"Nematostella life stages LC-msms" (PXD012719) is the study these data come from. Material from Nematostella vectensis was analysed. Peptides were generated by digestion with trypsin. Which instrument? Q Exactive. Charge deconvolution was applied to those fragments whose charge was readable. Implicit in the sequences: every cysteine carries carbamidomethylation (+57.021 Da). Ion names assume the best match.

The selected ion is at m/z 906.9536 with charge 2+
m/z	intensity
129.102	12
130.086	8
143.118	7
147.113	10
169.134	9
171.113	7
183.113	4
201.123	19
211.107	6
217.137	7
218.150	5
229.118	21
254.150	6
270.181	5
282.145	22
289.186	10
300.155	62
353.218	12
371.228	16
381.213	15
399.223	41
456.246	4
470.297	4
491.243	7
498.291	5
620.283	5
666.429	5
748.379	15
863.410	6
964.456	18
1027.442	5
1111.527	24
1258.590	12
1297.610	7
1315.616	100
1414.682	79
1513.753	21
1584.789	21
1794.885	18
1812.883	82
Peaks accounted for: y1 +K at 147.113 | y2 +A at 218.150 | y3 +A at 289.186 | y5 +SD at 491.243 | y6 +E at 620.283 | y7 +K at 748.379 | y8 +D at 863.410 | y9 +T at 964.456 | y10 +F at 1111.527 | y11 +F at 1258.590 | y12 +G at 1315.616 | y13 +V at 1414.682 | y14 +V at 1513.753 | y15 +A at 1584.789 | b2 +EV at 229.118 | b3 +A at 300.155 | b4 +V at 399.223 | b5 +V at 498.291 | y1-H2O at 129.102 | y1-NH3 at 130.086 | y12-H2O at 1297.610 | b2-H2O at 211.107 | b3-H2O at 282.145 | b4-H2O at 381.213 | a2 at 201.123 | a4 at 371.228 | a5 at 470.297 | int. VA-CO at 143.118 | int. VA at 171.113 | int. VAV at 270.181
Peptide call: EVAVVGFFTDKESDAAK
Estimated probability: 0.99
Modifications: none; Calculated monoisotopic mass: 1811.8941 Da; Explained intensity: 80%; Taxon: Nematostella vectensis; Residues the ladder does not order: E1-V2, S13-D14